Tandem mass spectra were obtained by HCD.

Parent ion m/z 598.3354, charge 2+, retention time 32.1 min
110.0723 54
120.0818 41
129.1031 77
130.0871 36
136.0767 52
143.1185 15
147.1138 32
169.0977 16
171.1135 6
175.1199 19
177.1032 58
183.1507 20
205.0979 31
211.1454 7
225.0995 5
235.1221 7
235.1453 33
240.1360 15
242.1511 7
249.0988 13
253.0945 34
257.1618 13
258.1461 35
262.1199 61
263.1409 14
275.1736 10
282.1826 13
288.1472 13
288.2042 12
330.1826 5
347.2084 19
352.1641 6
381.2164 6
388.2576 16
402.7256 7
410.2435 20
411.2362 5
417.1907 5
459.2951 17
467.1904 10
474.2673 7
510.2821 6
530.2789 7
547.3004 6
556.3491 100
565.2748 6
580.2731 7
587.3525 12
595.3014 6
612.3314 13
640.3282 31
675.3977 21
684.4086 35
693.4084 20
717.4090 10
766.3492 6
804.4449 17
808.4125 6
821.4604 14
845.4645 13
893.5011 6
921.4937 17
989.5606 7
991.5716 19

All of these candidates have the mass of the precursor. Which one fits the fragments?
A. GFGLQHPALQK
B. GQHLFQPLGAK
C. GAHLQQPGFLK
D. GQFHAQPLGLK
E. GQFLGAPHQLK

Answer: A
Matches (b and y ions) = 15 for A, 5 for B, 1 for C, 2 for D and 5 for E.

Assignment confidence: 99%
Fragment matches: 110.0723 immonium H, 120.0818 immonium F, 129.1031 y(1)-H2O+, 130.0871 y(1)-NH3+, 143.1185 GL-CO internal, 147.1138 y(1)+, 169.0977 PA internal, 171.1135 GL internal, 177.1032 a(2)+, 205.0979 b(2)+, 235.1221 HP internal, 242.1511 LQ internal, 257.1618 y(2)-H2O+, 258.1461 y(2)-NH3+, 262.1199 b(3)+, 275.1736 y(2)+, 282.1826 PAL internal, 347.2084 y(6)++, 388.2576 y(3)+, 402.7256 y(7)-NH3++, 410.2435 PALQ internal, 411.2362 y(7)++, 459.2951 y(4)+, 556.3491 y(5)+, 612.3314 a(6)+, 640.3282 b(6)+, 693.4084 y(6)+, 804.4449 y(7)-NH3+, 808.4125 b(8)+, 821.4604 y(7)+, 893.5011 a(9)+, 921.4937 b(9)+, 991.5716 y(9)+